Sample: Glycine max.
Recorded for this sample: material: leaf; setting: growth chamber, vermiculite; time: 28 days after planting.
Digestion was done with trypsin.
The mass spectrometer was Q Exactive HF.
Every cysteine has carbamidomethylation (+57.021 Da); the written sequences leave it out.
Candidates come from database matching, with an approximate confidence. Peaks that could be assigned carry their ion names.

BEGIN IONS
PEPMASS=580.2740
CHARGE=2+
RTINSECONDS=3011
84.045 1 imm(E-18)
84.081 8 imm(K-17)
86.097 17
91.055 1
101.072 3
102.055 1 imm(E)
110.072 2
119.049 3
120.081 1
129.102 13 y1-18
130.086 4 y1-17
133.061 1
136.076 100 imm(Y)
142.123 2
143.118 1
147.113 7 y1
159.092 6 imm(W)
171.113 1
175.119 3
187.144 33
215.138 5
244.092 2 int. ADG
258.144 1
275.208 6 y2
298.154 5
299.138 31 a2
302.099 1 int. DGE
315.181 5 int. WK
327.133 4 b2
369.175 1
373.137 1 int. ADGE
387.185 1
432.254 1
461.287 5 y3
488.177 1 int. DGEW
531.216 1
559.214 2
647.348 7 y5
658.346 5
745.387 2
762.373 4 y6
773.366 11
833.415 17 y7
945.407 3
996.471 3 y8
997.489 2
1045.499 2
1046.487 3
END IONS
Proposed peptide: YYADGEWKK (confidence 99%)
Mods: none
Formula: C55H74N12O16
Monoisotopic mass: 1158.5346 Da
Matched intensity: 66%
Cleavages seen: 7 of 8
Observed mass: 1158.533 Da
Residues the ladder does not order: G5-E6